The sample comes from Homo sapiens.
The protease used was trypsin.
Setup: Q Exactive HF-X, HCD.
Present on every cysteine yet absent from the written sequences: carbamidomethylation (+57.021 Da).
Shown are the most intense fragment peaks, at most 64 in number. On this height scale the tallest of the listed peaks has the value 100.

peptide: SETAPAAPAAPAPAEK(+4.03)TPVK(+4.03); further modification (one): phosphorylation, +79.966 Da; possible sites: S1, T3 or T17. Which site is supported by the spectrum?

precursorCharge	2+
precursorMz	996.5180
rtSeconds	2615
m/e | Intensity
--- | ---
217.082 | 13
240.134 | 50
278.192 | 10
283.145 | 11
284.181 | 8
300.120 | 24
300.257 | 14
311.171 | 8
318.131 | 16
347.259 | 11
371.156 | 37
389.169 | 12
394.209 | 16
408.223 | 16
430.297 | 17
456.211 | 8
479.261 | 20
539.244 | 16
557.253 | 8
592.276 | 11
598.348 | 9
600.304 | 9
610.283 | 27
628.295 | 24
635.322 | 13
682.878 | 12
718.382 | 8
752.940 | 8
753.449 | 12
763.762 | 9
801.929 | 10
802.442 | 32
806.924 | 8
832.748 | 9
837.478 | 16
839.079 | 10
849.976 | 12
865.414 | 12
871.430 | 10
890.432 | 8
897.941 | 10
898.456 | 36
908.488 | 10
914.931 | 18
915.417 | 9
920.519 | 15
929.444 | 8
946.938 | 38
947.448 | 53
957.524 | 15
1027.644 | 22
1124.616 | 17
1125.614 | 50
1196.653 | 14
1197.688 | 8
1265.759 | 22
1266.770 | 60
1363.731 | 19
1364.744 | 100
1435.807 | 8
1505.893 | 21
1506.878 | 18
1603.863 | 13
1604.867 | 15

Result: site T17, SETAPAAPAAPAPAEK(+4.03)T(+79.97)PVK(+4.03). Judged by y16 2+ at 802.442, y10 at 1125.614 and y13 at 1364.744, the fit is to T17 and not to T3. T17, not S1, is consistent with y16 2+ at 802.442, y10 at 1125.614 and y13 at 1364.744.

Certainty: 99%
Marked peaks: 217.082 = b2; 240.134 = internal-APA; 300.120 = b3-H2O; 311.171 = internal-APAA; 318.131 = b3; 347.259 = y3; 371.156 = b4-H2O; 389.169 = b4; 408.223 = internal-PAAPA; 430.297 = y4-H3PO4; 479.261 = internal-PAAPAA; 539.244 = b6-H2O; 557.253 = b6; 598.348 = internal-PAPAEK(+4.03); 600.304 = a7; 610.283 = b7-H2O; 628.295 = b7; 682.878 = y13 2+; 718.382 = y14 2+; 753.449 = y16-H3PO4 2+; 802.442 = y16 2+; 957.524 = y8; 1027.644 = y10-H3PO4; 1125.614 = y10; 1196.653 = y11; 1266.770 = y13-H3PO4; 1364.744 = y13; 1435.807 = y14; 1505.893 = y16-H3PO4; 1603.863 = y16; 1604.867 = y16 isotope